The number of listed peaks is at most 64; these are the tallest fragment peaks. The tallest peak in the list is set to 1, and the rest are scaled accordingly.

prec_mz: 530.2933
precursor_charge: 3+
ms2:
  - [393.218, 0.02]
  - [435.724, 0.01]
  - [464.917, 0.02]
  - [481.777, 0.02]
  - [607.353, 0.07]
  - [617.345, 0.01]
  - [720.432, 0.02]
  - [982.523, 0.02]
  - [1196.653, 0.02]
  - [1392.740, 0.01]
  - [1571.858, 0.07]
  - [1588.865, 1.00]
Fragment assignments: 393.218 (y3) | 464.917 (y11^3) | 481.777 (y7^2) | 607.353 (y4) | 720.432 (y5) | 982.523 (b9) | 1196.653 (b10) | 1392.740 (y11) | 1588.865 (precursor)
First choice: PVHHGVNQLK(hib)FAR (confidence 0.40)
Precursor neutral mass: 1587.858 Da

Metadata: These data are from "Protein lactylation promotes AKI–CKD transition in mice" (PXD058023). organism=Mus musculus. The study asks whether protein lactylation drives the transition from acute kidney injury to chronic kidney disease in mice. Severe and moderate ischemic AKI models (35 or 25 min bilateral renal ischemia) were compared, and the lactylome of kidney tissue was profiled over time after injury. Sample details: material: kidney. Proteolysis: trypsin. The peptides were measured on timsTOF Pro. Fragment m/z values are singly charged equivalents where a charge could be assigned, and as recorded otherwise.